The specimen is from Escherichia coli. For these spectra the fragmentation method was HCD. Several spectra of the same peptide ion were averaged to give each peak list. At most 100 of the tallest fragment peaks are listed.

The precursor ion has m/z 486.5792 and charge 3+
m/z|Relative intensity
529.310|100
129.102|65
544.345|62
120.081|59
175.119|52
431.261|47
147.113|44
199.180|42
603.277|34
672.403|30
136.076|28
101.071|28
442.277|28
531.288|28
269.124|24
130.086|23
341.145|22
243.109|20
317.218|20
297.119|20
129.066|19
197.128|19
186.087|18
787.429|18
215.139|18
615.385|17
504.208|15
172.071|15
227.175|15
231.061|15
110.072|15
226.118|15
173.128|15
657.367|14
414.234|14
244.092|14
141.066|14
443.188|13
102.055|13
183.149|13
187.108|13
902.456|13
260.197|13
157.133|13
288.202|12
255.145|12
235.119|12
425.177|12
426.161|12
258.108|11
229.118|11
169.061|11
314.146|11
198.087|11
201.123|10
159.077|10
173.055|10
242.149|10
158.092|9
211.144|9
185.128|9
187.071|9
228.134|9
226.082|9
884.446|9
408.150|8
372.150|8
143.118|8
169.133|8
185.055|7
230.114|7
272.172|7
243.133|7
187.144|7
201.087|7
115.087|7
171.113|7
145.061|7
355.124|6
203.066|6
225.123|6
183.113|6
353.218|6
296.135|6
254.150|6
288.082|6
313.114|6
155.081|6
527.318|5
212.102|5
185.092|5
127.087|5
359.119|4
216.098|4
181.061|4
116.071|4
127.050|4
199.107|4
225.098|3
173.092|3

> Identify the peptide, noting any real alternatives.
{"ANGAEIDDGAINGIK": "99%"}

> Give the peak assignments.
  102.06 imm. E
  129.10 y1-H2O
  130.09 y1-NH3
  147.11 y1
  158.09 a2
  169.06 b2-NH3
  186.09 b2
  225.10 b3-H2O
  226.08 b3-NH3
  242.15 internal GAI
  243.11 b3
  244.09 internal DGA
  258.11 internal GAE
  260.20 y2
  288.08 internal DDG
  296.14 b4-H2O
  297.12 b4-NH3
  314.15 b4
  317.22 y3
  359.12 internal DDGA
  372.15 internal NGAE
  414.23 y4-NH3
  425.18 b5-H2O
  426.16 b5-NH3
  431.26 y4
  443.19 b5
  527.32 y5-NH3
  544.35 y5
  615.39 y6
  672.40 y7
  787.43 y8
  884.45 y9-H2O
  902.46 y9

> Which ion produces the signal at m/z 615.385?
The peak at m/z 615.385 is assigned to y6, which represents the last 6 residues (AINGIK), charge 1+.

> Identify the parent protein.
PTS system mannose-specific EIID component (manZ, P69805), residues 94 to 108.

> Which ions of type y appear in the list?
y1, y2, y3, y4, y5, y6, y7, y8 and y9.

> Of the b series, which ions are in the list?
b2, b3, b4 and b5.